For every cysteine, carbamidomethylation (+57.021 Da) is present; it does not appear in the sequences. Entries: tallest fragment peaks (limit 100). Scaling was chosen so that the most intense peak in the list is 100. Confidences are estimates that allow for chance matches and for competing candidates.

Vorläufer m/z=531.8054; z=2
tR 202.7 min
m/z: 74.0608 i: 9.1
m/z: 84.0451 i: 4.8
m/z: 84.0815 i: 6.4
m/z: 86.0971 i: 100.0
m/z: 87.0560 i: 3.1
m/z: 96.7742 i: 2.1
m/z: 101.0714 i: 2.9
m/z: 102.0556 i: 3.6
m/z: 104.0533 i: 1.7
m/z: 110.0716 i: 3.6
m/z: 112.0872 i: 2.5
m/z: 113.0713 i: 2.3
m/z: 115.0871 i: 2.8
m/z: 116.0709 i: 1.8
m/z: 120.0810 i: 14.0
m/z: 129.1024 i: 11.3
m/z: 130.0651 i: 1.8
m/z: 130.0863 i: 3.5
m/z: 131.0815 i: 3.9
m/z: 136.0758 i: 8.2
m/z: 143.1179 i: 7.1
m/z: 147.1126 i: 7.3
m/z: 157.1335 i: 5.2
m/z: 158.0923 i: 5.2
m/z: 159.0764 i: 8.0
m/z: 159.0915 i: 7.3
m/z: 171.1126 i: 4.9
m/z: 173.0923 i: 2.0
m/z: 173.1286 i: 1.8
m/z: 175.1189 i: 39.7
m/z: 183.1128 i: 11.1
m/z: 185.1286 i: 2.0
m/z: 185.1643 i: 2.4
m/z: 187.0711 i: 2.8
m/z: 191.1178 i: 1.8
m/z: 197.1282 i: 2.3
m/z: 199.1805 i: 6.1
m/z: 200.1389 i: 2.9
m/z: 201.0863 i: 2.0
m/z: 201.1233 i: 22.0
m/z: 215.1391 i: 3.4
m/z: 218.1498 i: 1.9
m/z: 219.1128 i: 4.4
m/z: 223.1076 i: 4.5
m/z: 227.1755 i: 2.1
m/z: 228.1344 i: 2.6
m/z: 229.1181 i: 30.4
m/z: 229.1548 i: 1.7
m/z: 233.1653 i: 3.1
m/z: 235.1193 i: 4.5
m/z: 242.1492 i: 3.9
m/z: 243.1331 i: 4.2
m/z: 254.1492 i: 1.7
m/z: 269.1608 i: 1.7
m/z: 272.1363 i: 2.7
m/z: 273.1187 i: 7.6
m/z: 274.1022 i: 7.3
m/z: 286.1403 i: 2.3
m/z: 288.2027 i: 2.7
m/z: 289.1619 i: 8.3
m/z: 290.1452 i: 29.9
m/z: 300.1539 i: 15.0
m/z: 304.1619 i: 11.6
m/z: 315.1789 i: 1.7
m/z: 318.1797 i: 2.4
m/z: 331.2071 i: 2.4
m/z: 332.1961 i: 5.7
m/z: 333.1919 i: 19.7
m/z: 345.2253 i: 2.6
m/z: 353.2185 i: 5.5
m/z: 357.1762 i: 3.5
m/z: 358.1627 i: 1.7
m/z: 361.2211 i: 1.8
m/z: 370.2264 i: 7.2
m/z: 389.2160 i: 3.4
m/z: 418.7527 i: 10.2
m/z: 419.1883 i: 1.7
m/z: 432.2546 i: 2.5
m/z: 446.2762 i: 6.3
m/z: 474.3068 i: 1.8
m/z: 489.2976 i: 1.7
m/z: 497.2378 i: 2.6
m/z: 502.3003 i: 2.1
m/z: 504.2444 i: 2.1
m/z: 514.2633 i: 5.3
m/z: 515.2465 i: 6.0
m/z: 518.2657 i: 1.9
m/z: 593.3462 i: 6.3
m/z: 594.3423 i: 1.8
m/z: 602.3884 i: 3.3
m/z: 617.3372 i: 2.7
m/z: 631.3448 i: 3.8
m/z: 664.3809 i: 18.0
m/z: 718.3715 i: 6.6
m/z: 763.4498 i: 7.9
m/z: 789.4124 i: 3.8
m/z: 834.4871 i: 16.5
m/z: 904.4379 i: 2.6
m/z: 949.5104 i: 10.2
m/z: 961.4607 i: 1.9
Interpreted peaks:
y(1) 147.1126
y(2) 333.1919
y(3) 446.2762
y(4) 593.3462
y(5) 664.3809
y(6) 763.4498
y(7) 834.4871
y(8) 949.5104
b(2) 229.1181
b(3) 300.1539
y(1)-18 129.1024
y(1)-17 130.0863
y(2)-18 315.1789
a(2) 201.1233
int. AV-28 143.1179
int. DA-28 159.0764
int. AV 171.1126
int. DA 187.0711
int. AF-28 191.1178
int. AF 219.1128
int. AVA 242.1492
int. DAV 286.1403
int. VAF 318.1797
int. AFL 332.1961
int. DAVA 357.1762
int. AVAF 389.2160
imm K-17 84.0815
imm L/I 86.0971
imm F 120.0810
imm W 159.0915
Peptide call: LDAVAFLWK
Probability correct: 99%
Formula: C53H79N11O12; Monoisotopic mass: 1061.5910 Da; Mass error: +5.0 ppm; Bonds covered: 8 of 8

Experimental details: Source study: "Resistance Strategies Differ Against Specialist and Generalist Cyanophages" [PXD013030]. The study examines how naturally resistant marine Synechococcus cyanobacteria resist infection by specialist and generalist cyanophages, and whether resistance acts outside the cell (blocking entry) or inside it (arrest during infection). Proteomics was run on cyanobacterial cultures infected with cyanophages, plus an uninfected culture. The protease here was trypsin. Setup: Q Exactive, HCD.